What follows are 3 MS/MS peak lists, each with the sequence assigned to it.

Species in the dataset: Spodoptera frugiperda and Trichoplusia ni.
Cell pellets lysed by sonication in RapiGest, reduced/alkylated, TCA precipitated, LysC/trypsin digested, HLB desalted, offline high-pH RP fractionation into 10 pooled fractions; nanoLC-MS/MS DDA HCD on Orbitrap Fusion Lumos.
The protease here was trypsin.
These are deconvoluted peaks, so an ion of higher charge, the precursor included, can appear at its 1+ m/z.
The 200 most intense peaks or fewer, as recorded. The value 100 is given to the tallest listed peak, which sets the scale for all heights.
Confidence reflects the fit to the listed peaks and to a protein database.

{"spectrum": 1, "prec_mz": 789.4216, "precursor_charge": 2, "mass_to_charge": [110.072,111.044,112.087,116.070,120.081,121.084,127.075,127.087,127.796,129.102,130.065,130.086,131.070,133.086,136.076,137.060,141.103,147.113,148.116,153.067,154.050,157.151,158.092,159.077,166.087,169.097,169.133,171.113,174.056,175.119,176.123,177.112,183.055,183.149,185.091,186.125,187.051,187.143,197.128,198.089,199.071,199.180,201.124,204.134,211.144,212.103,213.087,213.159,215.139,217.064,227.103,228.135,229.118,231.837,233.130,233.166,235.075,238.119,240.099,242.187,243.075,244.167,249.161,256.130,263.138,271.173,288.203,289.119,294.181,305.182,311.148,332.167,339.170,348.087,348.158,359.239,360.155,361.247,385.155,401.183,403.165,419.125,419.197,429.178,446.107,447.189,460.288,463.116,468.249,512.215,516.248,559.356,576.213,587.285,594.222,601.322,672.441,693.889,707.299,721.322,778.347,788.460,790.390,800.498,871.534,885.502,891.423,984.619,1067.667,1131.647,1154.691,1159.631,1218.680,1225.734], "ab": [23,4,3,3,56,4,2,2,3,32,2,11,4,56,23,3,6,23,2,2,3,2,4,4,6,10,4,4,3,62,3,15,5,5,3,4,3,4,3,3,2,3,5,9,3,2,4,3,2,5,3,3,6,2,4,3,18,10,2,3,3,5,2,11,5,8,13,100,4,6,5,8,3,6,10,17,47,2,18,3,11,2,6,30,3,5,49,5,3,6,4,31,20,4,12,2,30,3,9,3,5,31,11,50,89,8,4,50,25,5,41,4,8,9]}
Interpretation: [Formyl]-YPASM[Oxidation]LAQLVTAIR 90%
Mods: formylation on the N-terminus and oxidation on M5
Ion assignments: 289.119 is b2, 871.534 is y8, 175.119 is y1, 800.498 is y7, 984.619 is y9, 460.288 is y4, 360.155 is b3, 1154.691 is y11-CH4SO, 559.356 is y5, 672.441 is y6, 429.178 is b4-H2O, 136.076 is imm Y, 576.213 is b5-H2O, 235.075 is internal SM[Oxidation], 359.239 is y3, 288.203 is y2, 594.222 is b5, 403.165 is internal PASM[Oxidation], 256.130 is internal PAS, 238.119 is internal PAS-H2O, 348.158 is internal SM[Oxidation]L, 169.097 is internal PA, 707.299 is b6, 271.173 is y2-NH3, 1218.680 is y11, 419.197 is internal ASM[Oxidation]L, 141.103 is internal PA-CO, 1131.647 is y10, 447.189 is b4, 201.124 is internal VT, 217.064 is internal SM[Oxidation]-H2O, 778.347 is b7, 516.248 is internal PASM[Oxidation]L, 587.285 is internal PASM[Oxidation]LA, 158.092 is y1-NH3, 159.077 is internal AS, 693.889 is y13^2+, 112.087 is imm R-NH3, 213.159 is internal LV, 176.123 is y1 iso1

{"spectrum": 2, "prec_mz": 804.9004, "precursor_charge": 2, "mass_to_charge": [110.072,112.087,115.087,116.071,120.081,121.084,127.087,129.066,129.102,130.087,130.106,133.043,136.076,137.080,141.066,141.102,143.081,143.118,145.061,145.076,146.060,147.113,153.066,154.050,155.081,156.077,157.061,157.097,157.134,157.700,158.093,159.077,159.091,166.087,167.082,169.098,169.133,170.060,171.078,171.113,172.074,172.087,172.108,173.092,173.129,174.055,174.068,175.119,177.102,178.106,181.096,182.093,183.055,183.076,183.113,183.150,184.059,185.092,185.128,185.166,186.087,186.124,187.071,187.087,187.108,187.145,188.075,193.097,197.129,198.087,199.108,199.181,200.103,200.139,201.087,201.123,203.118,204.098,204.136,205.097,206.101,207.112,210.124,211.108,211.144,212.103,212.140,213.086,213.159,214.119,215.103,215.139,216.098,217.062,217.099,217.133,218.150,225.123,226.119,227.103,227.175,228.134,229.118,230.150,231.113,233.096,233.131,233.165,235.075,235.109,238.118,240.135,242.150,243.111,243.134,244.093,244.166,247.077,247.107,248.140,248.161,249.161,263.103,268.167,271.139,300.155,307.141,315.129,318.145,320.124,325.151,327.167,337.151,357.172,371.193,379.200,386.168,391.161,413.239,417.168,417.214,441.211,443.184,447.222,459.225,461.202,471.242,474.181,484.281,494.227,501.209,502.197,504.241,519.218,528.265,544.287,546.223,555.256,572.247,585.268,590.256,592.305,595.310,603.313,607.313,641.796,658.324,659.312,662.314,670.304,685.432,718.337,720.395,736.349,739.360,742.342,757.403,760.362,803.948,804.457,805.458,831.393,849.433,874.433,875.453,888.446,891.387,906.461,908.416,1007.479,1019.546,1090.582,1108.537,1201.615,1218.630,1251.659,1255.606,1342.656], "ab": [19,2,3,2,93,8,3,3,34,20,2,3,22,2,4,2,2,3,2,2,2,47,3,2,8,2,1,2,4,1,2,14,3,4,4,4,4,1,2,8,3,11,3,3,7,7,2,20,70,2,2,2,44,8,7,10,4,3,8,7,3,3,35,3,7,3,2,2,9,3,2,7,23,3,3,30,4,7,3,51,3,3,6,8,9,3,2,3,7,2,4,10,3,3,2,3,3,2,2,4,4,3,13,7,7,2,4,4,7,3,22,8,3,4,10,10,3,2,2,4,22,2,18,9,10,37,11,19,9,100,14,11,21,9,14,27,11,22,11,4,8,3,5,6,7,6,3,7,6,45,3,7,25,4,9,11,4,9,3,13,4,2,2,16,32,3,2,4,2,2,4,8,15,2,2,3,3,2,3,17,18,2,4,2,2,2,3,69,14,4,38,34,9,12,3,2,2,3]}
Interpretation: GFDAQAIGEIIDMTK 99%
Mods: none
Specificity: one end was not made by the enzyme
Ion assignments: 320.124 is b3, 120.081 is imm F, 177.102 is a2, 906.461 is y8, 205.097 is b2, 147.113 is y1, 494.227 is y4, 1019.546 is y9, 300.155 is internal IGE, 187.071 is internal DA, 129.102 is y1-H2O, 1090.582 is y10, 607.313 is y5, 201.123 is internal ID-CO, 379.200 is y3, 200.103 is internal AQ, 248.161 is y2, 391.161 is b4, 130.087 is y1-NH3, 315.129 is internal DAQ, 263.103 is internal FD, 720.395 is y6, 159.077 is internal DA-CO, 371.193 is internal AIGE, 229.118 is internal ID, 1201.615 is y11-NH3, 386.168 is internal DAQA, 413.239 is internal IGEI, 271.139 is internal AQA, 215.139 is internal EI-CO, 243.134 is internal EI, 185.128 is internal AI, 171.113 is internal IG, 121.084 is imm F iso1, 199.181 is internal II-CO, 502.197 is b5-NH3, 230.150 is y2-H2O, 227.175 is internal II, 590.256 is b6, 157.134 is internal AI-CO, 849.433 is y7, 519.218 is b5, 501.209 is b5-H2O, 471.242 is internal EIID, 143.118 is internal IG-CO, 572.247 is b6-H2O, 187.087 is b2-H2O, 172.108 is internal AQ-CO, 206.101 is b2 iso1, 242.150 is internal AIG, 1218.630 is y11, 235.109 is internal FD-CO, 760.362 is b8, 225.123 is internal EI-H2O, 888.446 is y8-H2O, 130.106 is y1-H2O iso1, 233.096 is internal MT, 178.106 is a2 iso1, 249.161 is y2 iso1

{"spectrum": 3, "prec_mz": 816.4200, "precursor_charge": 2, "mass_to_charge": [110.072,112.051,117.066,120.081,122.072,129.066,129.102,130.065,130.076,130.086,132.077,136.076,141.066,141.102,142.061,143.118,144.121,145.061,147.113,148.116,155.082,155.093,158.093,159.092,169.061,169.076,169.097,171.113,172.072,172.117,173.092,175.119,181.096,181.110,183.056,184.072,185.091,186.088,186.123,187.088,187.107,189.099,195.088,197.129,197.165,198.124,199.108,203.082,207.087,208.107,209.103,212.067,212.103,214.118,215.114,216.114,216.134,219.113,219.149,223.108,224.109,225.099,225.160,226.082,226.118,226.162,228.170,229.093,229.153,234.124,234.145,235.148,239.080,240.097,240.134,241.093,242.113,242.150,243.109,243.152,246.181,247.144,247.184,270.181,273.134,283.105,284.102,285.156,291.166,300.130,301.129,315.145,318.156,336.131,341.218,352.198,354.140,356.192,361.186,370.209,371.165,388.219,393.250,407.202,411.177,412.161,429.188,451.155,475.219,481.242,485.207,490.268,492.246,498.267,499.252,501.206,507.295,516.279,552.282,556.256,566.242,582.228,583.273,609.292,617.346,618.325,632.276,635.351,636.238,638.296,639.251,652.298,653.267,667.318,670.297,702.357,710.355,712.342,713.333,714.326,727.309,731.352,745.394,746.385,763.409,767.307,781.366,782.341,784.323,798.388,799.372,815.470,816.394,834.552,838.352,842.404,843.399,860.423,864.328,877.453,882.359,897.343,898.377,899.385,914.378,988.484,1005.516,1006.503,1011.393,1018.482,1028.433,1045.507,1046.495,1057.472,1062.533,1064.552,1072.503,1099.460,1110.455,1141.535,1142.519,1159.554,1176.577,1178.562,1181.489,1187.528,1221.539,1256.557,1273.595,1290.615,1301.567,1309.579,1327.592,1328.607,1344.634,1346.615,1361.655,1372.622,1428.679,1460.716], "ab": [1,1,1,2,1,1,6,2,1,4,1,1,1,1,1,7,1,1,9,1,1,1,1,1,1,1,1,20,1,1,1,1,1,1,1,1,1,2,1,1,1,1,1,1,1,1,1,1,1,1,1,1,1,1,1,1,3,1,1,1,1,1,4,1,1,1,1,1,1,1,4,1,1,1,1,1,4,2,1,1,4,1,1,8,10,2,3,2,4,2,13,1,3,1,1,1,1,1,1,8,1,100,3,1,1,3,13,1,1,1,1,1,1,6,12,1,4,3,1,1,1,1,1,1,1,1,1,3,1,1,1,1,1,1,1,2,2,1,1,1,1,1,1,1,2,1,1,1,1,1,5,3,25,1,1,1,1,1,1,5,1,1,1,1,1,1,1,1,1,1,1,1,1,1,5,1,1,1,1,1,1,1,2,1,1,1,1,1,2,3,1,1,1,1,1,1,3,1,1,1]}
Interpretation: VAVANNGQNQQNFVK picked at isotope +1 99%
Mods: none
Ion assignments: 171.113 is b2, 147.113 is y1, 270.181 is b3, 143.118 is a2, 129.102 is y1-H2O, 877.453 is y7, 1062.533 is y9, 246.181 is y2, 130.086 is y1-NH3, 507.295 is y4, 1290.615 is y11, 1361.655 is y12, 393.250 is y3, 635.351 is y5, 1176.577 is y10, 300.130 is internal ANN, 120.081 is imm F, 1273.595 is y11-NH3, 763.409 is y6, 285.156 is internal VAN, 242.150 is internal AVA, 1344.634 is y12-NH3, 172.117 is b2 iso1, 618.325 is y5-NH3, 746.385 is y6-NH3, 341.218 is b4, 1159.554 is y10-NH3, 988.484 is y8-NH3, 371.165 is internal QNQ, 860.423 is y7-NH3, 356.192 is internal AVAN, 361.186 is internal NFV, 1005.516 is y8, 1045.507 is y9-NH3, 485.207 is internal NQQN, 490.268 is y4-NH3, 552.282 is b6-NH3, 228.170 is y2-H2O, 247.184 is y2 iso1, 144.121 is a2 iso1, 148.116 is y1 iso1, 1460.716 is y13, 243.152 is internal AVA iso1, 229.153 is y2-NH3